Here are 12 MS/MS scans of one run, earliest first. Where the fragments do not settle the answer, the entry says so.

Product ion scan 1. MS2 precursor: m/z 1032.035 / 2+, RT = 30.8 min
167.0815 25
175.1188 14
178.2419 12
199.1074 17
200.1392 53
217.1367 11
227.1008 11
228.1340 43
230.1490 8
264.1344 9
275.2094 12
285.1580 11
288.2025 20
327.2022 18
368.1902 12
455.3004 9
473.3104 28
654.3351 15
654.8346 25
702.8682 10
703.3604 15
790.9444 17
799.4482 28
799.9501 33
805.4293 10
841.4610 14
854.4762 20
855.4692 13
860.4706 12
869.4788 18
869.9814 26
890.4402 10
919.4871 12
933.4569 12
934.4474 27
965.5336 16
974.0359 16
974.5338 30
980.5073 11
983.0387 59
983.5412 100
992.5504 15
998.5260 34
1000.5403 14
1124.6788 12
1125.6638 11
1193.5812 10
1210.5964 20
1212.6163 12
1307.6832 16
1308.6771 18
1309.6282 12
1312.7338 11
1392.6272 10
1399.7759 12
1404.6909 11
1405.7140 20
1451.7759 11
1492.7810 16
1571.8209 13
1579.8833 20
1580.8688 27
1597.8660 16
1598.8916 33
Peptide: NLGT(+79.97)PTSSTPRPSITPTKK, very likely
Matched peaks:
mz,ion
275.2094,y2
473.3104,y4
1124.6788,y10
1312.7338,y12
1399.7759,y13
1597.8660,y15
799.4482,y15++
228.1340,b2
285.1580,b3
455.3004,y4-H2O
1579.8833,y15-H2O
1580.8688,y15-NH3
790.9444,y15-NH3++
869.4788,y17-H3PO4++
368.1902,b4-H3PO4
1492.7810,b15-H3PO4
200.1392,a2
983.0387,precursor-H3PO4++
327.2022,PTK internal
799.9501,y15++ isotope
869.9814,y17-H3PO4++ isotope
983.5412,precursor-H3PO4++ isotope

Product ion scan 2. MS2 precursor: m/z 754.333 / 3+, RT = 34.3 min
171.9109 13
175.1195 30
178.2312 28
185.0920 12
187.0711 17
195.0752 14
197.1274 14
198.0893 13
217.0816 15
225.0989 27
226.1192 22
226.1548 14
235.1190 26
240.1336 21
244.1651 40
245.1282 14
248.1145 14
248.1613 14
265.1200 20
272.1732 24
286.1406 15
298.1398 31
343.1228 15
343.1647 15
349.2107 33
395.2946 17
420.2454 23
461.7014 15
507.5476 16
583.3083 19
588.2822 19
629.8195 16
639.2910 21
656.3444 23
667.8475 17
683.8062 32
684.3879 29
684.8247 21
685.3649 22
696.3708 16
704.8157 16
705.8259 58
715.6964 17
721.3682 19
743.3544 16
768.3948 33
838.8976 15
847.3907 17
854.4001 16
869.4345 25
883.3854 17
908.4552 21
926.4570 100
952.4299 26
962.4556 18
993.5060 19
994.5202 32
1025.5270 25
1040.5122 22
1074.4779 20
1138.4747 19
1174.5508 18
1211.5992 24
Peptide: YTM(+15.99)S(+79.97)RSLDGEVGTGQYATTK, toss-up or YTM(+15.99)SRS(+79.97)LDGEVGTGQYATTK, toss-up
Matched peaks for the leading candidate:
mz,ion
248.1613,y2
349.2107,y3
420.2454,y4
583.3083,y5
768.3948,y7
869.4345,y8
926.4570,y9
1025.5270,y10
1211.5992,y12
265.1200,b2
908.4552,y9-H2O
952.4299,b8-H3PO4
1138.4747,b10-H3PO4
286.1406,LDG internal
343.1647,GEVG internal

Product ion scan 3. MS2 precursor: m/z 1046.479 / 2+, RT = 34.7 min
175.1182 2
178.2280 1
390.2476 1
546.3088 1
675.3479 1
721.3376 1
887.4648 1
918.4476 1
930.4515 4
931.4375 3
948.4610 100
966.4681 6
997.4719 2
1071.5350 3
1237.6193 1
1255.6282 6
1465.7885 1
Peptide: MGPSSS(+79.97)PIPSPSPSPTDSKR, toss-up or MGPS(+79.97)SSPIPSPSPSPTDSKR, long shot or MGPSS(+79.97)SPIPSPSPSPTDSKR, long shot
Protein: Protein kinase C gamma type (Prkcg, P63318)
Matched peaks for the leading candidate:
mz,ion
175.1182,y1
390.2476,y3
887.4648,y8
1071.5350,y10
1255.6282,y12
1465.7885,y14
1237.6193,y12-H2O
997.4719,precursor-H3PO4++

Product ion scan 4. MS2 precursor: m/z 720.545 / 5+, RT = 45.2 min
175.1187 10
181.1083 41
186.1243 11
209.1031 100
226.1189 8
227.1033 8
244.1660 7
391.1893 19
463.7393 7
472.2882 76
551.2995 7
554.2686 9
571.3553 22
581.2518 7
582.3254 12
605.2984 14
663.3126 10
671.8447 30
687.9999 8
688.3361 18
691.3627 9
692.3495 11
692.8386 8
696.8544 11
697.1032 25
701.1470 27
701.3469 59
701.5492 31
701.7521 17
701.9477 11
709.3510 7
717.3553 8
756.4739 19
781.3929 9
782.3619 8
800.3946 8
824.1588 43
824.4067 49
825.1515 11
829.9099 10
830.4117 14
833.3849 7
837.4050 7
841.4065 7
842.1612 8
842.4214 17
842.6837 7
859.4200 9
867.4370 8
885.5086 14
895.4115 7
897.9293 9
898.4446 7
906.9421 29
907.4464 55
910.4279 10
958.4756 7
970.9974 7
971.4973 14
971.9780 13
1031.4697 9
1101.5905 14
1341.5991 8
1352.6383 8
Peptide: HAPGVS(+79.97)KEDAEEQTVKPGPEEAMSEEGKVPLSR, very likely or HAPGVSKEDAEEQT(+79.97)VKPGPEEAMSEEGKVPLSR, long shot
Protein: Microtubule-associated protein 1A (Map1a, Q9QYR6)
Matched peaks for the leading candidate:
mz,ion
175.1187,y1
472.2882,y4
571.3553,y5
756.4739,y7
885.5086,y8
1101.5905,y10
551.2995,y10++
781.3929,y14++
829.9099,y15++
906.9421,y17++
970.9974,y18++
209.1031,b2
897.9293,y17-H2O++
898.4446,y17-NH3++
181.1083,a2
226.1189,APG internal
830.4117,y15++ isotope
907.4464,y17++ isotope
971.4973,y18++ isotope

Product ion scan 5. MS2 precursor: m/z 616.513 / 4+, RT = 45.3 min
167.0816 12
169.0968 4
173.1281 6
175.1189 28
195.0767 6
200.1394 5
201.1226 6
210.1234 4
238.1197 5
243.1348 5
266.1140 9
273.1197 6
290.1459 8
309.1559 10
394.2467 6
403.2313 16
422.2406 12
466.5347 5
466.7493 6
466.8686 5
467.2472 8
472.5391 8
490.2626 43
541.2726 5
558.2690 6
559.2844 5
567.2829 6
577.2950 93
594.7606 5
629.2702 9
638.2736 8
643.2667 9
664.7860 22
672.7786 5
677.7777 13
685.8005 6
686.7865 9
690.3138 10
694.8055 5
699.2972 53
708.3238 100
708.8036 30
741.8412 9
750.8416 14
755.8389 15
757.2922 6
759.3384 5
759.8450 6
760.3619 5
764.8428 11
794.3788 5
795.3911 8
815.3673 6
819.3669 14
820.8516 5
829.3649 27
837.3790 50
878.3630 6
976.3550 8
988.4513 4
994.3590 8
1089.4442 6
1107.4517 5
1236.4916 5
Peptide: AS(+79.97)PALGSGHHDGSGDSLEMSSLDR, very likely
Matched peaks:
mz,ion
175.1189,y1
290.1459,y2
403.2313,y3
490.2626,y4
577.2950,y5
837.3790,y7
757.2922,b16++
878.3630,b18++
273.1197,y2-NH3
559.2844,y5-H2O
819.3669,y7-H2O
238.1197,b3-H3PO4
309.1559,b4-H3PO4
422.2406,b5-H3PO4
1236.4916,b13-H2O
664.7860,b15-H3PO4++
764.8428,b17-H3PO4++
829.3649,b18-H3PO4++
169.0968,PA internal
173.1281,SL-CO internal
201.1226,SL internal
243.1348,LE internal

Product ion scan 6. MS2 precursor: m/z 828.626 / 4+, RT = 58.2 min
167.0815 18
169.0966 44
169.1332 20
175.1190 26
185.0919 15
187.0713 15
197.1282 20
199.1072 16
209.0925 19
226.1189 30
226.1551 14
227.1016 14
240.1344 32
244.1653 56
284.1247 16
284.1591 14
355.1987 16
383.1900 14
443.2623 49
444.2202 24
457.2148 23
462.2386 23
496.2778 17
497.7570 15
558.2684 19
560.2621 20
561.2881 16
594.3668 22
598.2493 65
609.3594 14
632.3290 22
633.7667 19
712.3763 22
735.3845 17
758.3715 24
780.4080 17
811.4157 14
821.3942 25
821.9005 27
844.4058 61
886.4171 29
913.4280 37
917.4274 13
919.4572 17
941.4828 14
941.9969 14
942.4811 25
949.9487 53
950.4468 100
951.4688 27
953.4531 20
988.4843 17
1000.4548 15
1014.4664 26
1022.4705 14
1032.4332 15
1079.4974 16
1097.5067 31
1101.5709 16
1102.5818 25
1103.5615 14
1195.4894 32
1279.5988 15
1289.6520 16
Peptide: NKPS(+79.97)VLEDSSFEGAEGDRPEVTESINPGDR, likely or NKPSVLEDS(+79.97)SFEGAEGDRPEVTESINPGDR, long shot or NKPSVLEDSS(+79.97)FEGAEGDRPEVTESINPGDR, long shot
Protein: Lysosomal-trafficking regulator (Lyst, P97412)
Matched peaks for the leading candidate:
mz,ion
175.1190,y1
444.2202,y4
558.2684,y5
758.3715,y7
988.4843,y9
735.3845,y13++
821.3942,y15++
949.9487,y18++
1014.4664,y19++
1079.4974,y20-NH3++
226.1189,b2-NH3
1032.4332,b9-H2O
633.7667,b11-H2O++
821.9005,y15++ isotope
950.4468,y18++ isotope

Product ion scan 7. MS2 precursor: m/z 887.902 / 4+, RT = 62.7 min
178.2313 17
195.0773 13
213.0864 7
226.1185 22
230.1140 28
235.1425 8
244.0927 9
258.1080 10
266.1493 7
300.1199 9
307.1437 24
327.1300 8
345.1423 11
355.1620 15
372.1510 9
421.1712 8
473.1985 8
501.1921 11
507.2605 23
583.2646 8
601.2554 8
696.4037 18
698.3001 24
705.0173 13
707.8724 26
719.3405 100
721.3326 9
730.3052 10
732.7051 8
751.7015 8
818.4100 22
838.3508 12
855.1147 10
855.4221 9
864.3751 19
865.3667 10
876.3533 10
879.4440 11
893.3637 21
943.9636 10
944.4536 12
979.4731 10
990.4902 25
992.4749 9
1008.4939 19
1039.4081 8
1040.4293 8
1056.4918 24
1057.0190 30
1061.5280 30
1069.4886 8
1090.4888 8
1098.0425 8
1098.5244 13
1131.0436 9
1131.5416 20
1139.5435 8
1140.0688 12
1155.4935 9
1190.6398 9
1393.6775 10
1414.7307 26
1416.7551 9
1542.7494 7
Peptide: TQDQQEYYVTT(+79.97)PGAEVEDPQKATAVPDSLC(+57.02)K, very likely
Protein: Ankyrin-2 (Ank2, Q8C8R3)
Matched peaks:
mz,ion
307.1437,y2
507.2605,y4
719.3405,y6
818.4100,y7
990.4902,y9
1061.5280,y10
1414.7307,y13
707.8724,y13++
879.4440,y16++
943.9636,y17++
979.4731,y18++
230.1140,b2
345.1423,b3
473.1985,b4
601.2554,b5
730.3052,b6
893.3637,b7
1155.4935,b9
1098.0425,y21-H3PO4++
213.0864,b2-NH3
327.1300,b3-H2O
1039.4081,b8-NH3
865.3667,a7
226.1185,PQ internal
244.0927,QD internal
258.1080,QE internal
300.1199,PDS internal
355.1620,PGAE internal
372.1510,QDQ internal
421.1712,QEY internal
501.1921,DQQE internal

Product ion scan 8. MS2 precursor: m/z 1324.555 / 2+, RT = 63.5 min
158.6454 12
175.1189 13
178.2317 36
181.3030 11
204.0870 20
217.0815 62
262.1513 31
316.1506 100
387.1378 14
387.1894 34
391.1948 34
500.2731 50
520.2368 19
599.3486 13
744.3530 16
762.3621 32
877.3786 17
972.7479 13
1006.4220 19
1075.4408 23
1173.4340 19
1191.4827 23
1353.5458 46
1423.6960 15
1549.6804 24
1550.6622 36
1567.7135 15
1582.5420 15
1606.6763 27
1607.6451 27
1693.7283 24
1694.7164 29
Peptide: SEVIAVEESGPVYDS(+79.97)EDELEESR, very likely
Protein: Capping protein inhibiting regulator of actin like (Cracdl, E9Q3M9)
Matched peaks:
mz,ion
175.1189,y1
262.1513,y2
391.1948,y3
520.2368,y4
762.3621,y6
877.3786,y7
1006.4220,y8
1173.4340,y9
217.0815,b2
316.1506,b3
500.2731,b5
599.3486,b6
744.3530,y6-H2O
1075.4408,y9-H3PO4
1353.5458,y11-H3PO4
1549.6804,y13-H3PO4
1606.6763,y14-H3PO4
1693.7283,y15-H3PO4

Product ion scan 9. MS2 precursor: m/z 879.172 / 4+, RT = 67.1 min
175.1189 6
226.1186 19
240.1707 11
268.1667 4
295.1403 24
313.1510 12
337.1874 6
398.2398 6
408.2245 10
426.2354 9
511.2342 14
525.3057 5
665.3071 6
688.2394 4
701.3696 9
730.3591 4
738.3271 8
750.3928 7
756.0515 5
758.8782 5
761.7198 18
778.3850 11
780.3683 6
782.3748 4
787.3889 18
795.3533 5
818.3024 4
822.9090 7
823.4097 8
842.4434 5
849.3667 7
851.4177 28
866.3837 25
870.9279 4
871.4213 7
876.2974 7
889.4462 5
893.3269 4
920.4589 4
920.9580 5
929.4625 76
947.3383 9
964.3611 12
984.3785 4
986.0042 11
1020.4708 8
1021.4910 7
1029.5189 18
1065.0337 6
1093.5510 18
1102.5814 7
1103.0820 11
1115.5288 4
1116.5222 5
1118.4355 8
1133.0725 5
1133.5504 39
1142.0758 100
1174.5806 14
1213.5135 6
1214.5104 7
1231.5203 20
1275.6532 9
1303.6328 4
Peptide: QSGT(+79.97)PPGMGAPGIPGASIVGGAGGREPSTTSGGGQLNR, likely or QS(+79.97)GTPPGMGAPGIPGASIVGGAGGREPSTTSGGGQLNR, long shot
Protein: RAB11-binding protein RELCH (Relch, Q148V7)
Matched peaks for the leading candidate:
mz,ion
175.1189,y1
701.3696,y7
889.4462,y9
1174.5806,y12
1303.6328,y13
758.8782,y15++
787.3889,y16++
822.9090,y17++
851.4177,y18++
929.4625,y20++
986.0042,y21++
1029.5189,y22++
1065.0337,y23++
1093.5510,y24++
1142.0758,y25++
761.7198,y25+++
1275.6532,y28++
893.3269,b9
964.3611,b10
1118.4355,b12
1231.5203,b13
778.3850,y16-H2O++
870.9279,y19-H2O++
920.4589,y20-H2O++
920.9580,y20-NH3++
1133.0725,y25-H2O++
688.2394,b7-NH3
738.3271,b8-H3PO4
795.3533,b9-H3PO4
876.2974,b9-NH3
866.3837,b10-H3PO4
947.3383,b10-NH3
1133.5504,b13-H3PO4
1213.5135,b13-H2O
226.1186,GAP internal
268.1667,PGI internal
313.1510,PGAS internal
426.2354,PGASI internal
511.2342,PPGMGA internal
525.3057,PGASIV internal
823.4097,y17++ isotope
1214.5104,b13-H2O isotope

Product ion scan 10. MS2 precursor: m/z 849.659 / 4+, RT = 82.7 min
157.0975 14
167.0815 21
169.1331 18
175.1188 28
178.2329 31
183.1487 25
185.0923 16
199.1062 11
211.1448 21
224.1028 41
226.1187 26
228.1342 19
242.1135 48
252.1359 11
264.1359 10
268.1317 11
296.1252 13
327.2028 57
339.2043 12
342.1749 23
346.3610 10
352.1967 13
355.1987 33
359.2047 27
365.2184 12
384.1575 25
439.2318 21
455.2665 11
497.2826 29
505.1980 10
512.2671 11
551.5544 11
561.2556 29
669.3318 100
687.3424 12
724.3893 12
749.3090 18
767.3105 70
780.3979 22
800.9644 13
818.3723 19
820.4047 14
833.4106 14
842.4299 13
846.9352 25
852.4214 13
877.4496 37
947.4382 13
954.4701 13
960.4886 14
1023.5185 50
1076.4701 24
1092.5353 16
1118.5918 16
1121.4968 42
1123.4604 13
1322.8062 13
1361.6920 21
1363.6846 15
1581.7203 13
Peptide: LNNLSPASHLASSS(+79.97)PPPGLPSGLPSGLPSGS(+79.97)PSR, toss-up or LNNLSPASHLASS(+79.97)SPPPGLPSGLPSGLPSGS(+79.97)PSR, long shot or LNNLSPASHLAS(+79.97)SSPPPGLPSGLPSGLPSGS(+79.97)PSR, long shot or LNNLS(+79.97)PASHLASSSPPPGLPSGLPSGLPSGS(+79.97)PSR, long shot
Matched peaks for the leading candidate:
mz,ion
175.1188,y1
359.2047,y3
767.3105,y7
384.1575,y7++
1121.4968,y11
561.2556,y11++
228.1342,b2
342.1749,b3
455.2665,b4
1118.5918,b11
1363.6846,b28++
669.3318,y7-H3PO4
749.3090,y7-H2O
1023.5185,y11-H3PO4
512.2671,y11-H3PO4++
780.3979,b8-NH3
1361.6920,b14-H3PO4
818.3723,b16-H2O++
960.4886,b20-H3PO4++
157.0975,SP-CO internal
167.0815,SP-H2O internal
183.1487,LP-CO internal
185.0923,SP internal
211.1448,LP internal
224.1028,PSG-H2O internal
242.1135,PSG internal
252.1359,PPG internal
355.1987,GLPS internal
365.2184,PPGL internal

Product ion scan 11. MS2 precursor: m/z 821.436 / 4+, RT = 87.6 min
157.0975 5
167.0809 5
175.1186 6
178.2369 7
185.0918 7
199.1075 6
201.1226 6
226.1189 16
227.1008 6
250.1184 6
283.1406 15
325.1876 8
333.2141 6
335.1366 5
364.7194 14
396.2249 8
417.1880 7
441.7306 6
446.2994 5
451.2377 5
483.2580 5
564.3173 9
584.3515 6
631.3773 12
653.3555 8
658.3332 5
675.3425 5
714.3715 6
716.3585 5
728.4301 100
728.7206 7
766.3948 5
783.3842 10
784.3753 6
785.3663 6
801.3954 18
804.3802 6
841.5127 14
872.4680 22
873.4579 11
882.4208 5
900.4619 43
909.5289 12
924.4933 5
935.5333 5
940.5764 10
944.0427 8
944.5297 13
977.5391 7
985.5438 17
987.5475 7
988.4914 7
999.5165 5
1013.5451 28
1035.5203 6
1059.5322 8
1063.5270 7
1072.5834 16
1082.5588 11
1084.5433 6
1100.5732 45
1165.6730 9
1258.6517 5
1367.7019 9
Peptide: MERPSISVISPTS(+79.97)PGALKDAPQVLPGQLSVK, very likely
Protein: Regulating synaptic membrane exocytosis protein 1 (Rims1, Q99NE5)
Matched peaks:
mz,ion
333.2141,y3
446.2994,y4
631.3773,y6
728.4301,y7
364.7194,y7++
841.5127,y8
940.5764,y9
909.5289,y18++
417.1880,b3
714.3715,b6
801.3954,b7
900.4619,b8
1013.5451,b9
1100.5732,b10
1059.5322,b20++
944.0427,y19-H3PO4++
783.3842,b7-H2O
784.3753,b7-NH3
441.7306,b8-H2O++
1082.5588,b10-H2O
1367.7019,b13-H3PO4
872.4680,a8
985.5438,a9
1072.5834,a10
157.0975,PS-CO internal
167.0809,PS-H2O internal
185.0918,PS internal
199.1075,PT internal
201.1226,SI internal
226.1189,PQ internal
283.1406,PGQ internal
325.1876,PQV internal
396.2249,APQV internal
483.2580,PGQLS internal

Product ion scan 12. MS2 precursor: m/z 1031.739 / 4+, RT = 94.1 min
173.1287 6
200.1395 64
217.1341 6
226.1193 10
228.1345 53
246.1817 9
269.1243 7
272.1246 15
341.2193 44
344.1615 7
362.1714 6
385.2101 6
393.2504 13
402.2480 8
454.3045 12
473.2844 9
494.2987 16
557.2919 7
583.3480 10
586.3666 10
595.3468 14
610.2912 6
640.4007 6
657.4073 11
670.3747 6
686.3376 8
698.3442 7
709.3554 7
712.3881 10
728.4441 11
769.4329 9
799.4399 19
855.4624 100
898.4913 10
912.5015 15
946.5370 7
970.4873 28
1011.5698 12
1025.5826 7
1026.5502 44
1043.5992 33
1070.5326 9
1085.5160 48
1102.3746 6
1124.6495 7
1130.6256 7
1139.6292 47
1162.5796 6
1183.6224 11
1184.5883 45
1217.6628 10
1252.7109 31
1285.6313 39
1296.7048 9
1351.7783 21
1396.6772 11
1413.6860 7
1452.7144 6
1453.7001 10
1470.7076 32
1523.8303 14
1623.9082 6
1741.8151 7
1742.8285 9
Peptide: S(+79.97)SQGSSMEIDPQATEPGQLRPDDSLTVSSPFAAAIAGAVR, toss-up or SSQGS(+79.97)SMEIDPQATEPGQLRPDDSLTVSSPFAAAIAGAVR, long shot or SS(+79.97)QGSSMEIDPQATEPGQLRPDDSLTVSSPFAAAIAGAVR, long shot or SSQGSS(+79.97)MEIDPQATEPGQLRPDDSLTVSSPFAAAIAGAVR, long shot
Protein: SH3 and multiple ankyrin repeat domains protein 2 (Shank2, Q80Z38)
Matched peaks for the leading candidate:
mz,ion
402.2480,y4
473.2844,y5
586.3666,y6
657.4073,y7
728.4441,y8
946.5370,y10
1043.5992,y11
1130.6256,y12
1217.6628,y13
1102.3746,b10
Likely interfering peptide: NIILEEGKEILVGDVGQTVDDPYTTFVK (3+, m/z 1031.54): b2 228.1345, y2 246.1817, b3 341.2193, y3 393.2504, b4 454.3045, y4 494.2987, b5 583.3480, y5 595.3468, b6 712.3881, y7 855.4624, y8 970.4873, b9 1026.5502, y9 1085.5160, b10 1139.6292, y10 1184.5883, b11 1252.7109, y11 1285.6313, b12 1351.7783, y12 1413.6860, y13 1470.7076, b14 1523.8303

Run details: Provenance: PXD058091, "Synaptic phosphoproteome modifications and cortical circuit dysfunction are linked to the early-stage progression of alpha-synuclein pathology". The sample under study is from Mus musculus. Conditions of this sample: strain: C57; material: sensorimotor cortex homogenate; treatment: alpha-synuclein preformed fibrils; time: 3 months post-injection; extract: phosphopeptide enrichment (PolyMAC). The protease here was trypsin. Acquired on Orbitrap Fusion Lumos with HCD.